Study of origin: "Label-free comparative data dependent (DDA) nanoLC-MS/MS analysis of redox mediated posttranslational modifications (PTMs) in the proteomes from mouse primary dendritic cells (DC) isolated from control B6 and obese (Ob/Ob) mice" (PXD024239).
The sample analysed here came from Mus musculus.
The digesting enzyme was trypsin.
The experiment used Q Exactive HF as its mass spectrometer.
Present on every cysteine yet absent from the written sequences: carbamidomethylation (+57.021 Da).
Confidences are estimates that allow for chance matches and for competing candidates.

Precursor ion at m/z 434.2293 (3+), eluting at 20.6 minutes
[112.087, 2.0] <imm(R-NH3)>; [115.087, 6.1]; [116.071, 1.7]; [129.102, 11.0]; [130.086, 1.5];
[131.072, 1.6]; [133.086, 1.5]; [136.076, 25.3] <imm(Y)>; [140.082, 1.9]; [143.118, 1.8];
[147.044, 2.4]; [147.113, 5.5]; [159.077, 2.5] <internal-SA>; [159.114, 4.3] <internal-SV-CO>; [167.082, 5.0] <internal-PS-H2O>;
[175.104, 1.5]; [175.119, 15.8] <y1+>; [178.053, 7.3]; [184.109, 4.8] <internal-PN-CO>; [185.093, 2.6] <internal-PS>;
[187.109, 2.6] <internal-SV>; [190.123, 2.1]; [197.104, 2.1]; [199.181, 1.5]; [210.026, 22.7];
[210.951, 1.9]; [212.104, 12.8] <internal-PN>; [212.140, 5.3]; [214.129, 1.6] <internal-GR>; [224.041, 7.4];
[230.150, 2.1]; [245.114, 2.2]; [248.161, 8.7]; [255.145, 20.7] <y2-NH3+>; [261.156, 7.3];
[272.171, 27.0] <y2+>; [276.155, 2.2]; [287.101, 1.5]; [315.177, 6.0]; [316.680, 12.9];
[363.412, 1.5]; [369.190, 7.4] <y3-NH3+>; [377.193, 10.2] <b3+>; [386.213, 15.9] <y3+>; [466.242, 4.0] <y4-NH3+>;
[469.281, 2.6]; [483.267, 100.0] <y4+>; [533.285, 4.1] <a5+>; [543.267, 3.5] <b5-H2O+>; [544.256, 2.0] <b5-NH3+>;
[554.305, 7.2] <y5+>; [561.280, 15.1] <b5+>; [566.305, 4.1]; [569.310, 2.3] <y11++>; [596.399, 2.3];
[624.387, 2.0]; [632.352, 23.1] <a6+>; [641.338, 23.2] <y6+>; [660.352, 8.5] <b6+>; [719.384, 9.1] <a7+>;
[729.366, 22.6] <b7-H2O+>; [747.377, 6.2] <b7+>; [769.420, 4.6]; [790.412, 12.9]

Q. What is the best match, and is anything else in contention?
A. YGRPSVSAPNPR
How sure: firm

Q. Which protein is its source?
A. Valine--tRNA ligase (Vars1, Q9Z1Q9), residues 322 to 333.